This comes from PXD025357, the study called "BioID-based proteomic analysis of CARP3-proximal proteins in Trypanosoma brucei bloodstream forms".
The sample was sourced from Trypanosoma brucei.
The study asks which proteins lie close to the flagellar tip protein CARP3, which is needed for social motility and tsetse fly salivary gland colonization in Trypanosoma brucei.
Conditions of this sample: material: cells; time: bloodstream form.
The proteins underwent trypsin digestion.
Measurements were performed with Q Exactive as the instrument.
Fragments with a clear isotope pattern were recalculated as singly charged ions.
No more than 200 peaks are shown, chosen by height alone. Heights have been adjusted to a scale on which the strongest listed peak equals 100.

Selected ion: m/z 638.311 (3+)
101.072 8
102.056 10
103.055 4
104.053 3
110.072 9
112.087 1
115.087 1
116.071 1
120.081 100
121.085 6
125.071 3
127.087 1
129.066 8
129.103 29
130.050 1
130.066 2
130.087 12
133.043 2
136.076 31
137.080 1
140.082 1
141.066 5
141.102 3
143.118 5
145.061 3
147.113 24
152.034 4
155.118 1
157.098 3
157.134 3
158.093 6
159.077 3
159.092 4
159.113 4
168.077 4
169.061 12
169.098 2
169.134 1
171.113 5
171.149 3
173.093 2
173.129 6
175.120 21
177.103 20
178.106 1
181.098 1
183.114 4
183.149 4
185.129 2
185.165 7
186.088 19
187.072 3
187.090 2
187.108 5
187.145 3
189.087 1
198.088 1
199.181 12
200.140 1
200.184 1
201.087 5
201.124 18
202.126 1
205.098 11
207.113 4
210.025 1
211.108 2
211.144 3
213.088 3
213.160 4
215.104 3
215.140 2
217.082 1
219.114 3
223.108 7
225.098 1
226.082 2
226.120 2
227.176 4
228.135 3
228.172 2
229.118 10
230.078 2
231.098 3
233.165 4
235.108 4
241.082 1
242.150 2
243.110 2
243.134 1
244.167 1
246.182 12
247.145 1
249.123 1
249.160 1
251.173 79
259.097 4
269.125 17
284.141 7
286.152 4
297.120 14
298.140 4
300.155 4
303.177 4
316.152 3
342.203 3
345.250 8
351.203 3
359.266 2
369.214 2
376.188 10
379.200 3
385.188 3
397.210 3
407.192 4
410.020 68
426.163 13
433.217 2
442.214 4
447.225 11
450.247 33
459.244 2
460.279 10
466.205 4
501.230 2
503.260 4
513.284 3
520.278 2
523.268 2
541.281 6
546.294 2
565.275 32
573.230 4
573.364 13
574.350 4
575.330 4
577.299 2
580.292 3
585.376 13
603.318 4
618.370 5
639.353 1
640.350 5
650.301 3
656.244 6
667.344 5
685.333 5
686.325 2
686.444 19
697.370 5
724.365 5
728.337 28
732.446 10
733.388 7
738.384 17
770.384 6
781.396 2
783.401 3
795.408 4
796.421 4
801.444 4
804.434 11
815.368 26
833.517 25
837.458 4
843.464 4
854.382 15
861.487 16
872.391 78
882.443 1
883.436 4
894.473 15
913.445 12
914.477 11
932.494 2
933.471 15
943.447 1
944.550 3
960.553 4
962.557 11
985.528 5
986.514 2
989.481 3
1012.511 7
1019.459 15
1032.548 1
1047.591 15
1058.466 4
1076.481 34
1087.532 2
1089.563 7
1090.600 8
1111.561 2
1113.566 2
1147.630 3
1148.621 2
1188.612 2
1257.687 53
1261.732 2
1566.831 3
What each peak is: 175.120 (y1), 303.177 (y2), 450.247 (y3), 565.275 (y4), 728.337 (y5), 815.368 (y6), 872.391 (y7), 1019.459 (y8), 1076.481 (y9), 407.192 (b3), 520.278 (b4), 667.344 (b5), 738.384 (b6), 837.458 (b7), 894.473 (b8), 158.093 (y1-NH3), 286.152 (y2-NH3), 433.217 (y3-NH3), 854.382 (y7-H2O), 501.230 (y8-H2O++), 1058.466 (y9-H2O), 379.200 (a3), 639.353 (a5), 228.135 (int. AVG), 376.188 (int. DLF), 426.163 (int. YDF), 447.225 (int. DLFA), 101.072 (imm(Q)), 112.087 (imm(R-NH3)), 120.081 (imm(F)), 136.076 (imm(Y)), 121.085 (imm(F) 13C), 137.080 (imm(Y) 13C)
Assignment: YKDLFAVGFGSYDFQR
Confidence in the match: 0.99
Monoisotopic mass: 1911.9155 Da | Precursor neutral mass: 1911.911 Da | Stretches of unproven order: Y1-D3